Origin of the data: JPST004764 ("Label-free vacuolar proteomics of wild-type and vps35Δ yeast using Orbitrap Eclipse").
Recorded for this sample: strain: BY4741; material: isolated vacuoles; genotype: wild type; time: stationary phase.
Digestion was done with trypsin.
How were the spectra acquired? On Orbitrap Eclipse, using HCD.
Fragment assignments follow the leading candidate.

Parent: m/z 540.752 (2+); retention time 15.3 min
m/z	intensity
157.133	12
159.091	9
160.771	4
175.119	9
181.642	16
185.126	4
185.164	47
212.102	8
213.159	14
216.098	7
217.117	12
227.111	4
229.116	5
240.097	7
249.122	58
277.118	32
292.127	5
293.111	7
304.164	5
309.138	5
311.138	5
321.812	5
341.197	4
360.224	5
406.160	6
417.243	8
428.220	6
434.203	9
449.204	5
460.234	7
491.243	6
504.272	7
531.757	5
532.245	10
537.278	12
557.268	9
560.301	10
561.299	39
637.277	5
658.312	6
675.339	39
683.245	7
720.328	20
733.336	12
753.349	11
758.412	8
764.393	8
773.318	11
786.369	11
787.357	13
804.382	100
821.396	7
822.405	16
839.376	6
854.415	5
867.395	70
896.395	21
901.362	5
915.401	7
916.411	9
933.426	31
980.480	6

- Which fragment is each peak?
  * 175.12 = y1
* 249.12 = a2
* 277.12 = b2
* 304.16 = y2
* 406.16 = b3
* 417.24 = y3
* 504.27 = y4
* 532.25 = prec-NH3²⁺
* 561.30 = y5
* 658.31 = y6-NH3
* 675.34 = y6
* 786.37 = y7-H2O
* 787.36 = y7-NH3
* 804.38 = y7
* 915.40 = y8-H2O
* 916.41 = y8-NH3
* 933.43 = y8

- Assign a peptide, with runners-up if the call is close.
  FEENGSLER (almost certain)

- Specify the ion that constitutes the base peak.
  You are looking at y7 at m/z 804.382, which corresponds to the last 7 residues (ENGSLER), charge 1+.

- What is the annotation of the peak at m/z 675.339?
  Ion y6 is the peak at m/z 675.339: the last 6 residues (NGSLER), charge 1+.